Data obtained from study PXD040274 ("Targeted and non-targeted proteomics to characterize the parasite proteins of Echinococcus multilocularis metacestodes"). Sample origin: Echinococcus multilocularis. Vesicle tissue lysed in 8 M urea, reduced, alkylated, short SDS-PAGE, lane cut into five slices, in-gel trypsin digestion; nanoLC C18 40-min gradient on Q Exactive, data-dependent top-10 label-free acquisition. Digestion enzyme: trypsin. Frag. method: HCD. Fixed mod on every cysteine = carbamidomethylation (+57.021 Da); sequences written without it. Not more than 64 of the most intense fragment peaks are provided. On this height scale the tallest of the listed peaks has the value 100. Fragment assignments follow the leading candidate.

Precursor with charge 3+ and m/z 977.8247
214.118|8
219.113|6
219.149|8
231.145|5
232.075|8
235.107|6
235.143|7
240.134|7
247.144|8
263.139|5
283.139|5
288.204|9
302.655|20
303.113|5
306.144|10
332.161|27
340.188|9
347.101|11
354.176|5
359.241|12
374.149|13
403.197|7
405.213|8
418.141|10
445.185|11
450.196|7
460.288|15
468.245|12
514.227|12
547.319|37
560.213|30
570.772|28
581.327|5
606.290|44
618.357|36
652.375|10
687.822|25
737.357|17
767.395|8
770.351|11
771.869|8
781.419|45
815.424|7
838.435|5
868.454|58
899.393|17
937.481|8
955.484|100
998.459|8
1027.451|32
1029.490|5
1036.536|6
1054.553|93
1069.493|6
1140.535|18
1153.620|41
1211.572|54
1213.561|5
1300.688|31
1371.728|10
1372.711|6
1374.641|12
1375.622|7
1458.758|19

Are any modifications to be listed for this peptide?
No modifications to list.

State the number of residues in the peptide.
28 residues in total.

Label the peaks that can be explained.
mz,ion
288.204,y2 +LR
359.241,y3 +A
460.288,y4 +T
547.319,y5 +S
618.357,y6 +A
781.419,y7 +Y
868.454,y8 +S
955.484,y9 +S
1054.553,y10 +V
1153.620,y11 +V
1300.688,y12 +F
1371.728,y13 +A
1458.758,y14 +S
214.118,b3 +AAA
374.149,b4 +C
445.185,b5 +A
560.213,b6 +D
770.351,b8 +PL
899.393,b9 +E
1027.451,b10 +Q
1140.535,b11 +L
1211.572,b12 +A
1374.641,b13 +Y
937.481,y9-H2O
1036.536,y10-H2O
219.113,AF internal
219.149,FV-CO internal
232.075,AC internal
235.107,AY internal
235.143,YV-CO internal
247.144,FV internal
263.139,YV internal
303.113,AAC internal
306.144,SAF internal
340.188,PLE internal
347.101,CAD internal
405.213,VSAF internal
418.141,ACAD internal
468.245,PLEQ internal
581.327,PLEQL internal

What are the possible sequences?
AAACADPLEQLAYVSAFVVSSYASTALR
Conf.: high, 99%
Also possible: none in contention

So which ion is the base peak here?
The ion observed at m/z 955.484 is y9. It represents the last 9 residues (SSYASTALR), charge 1+.

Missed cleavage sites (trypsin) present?
None.

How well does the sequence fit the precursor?
We calculate m/z 977.8234, so the error is +1.3 ppm.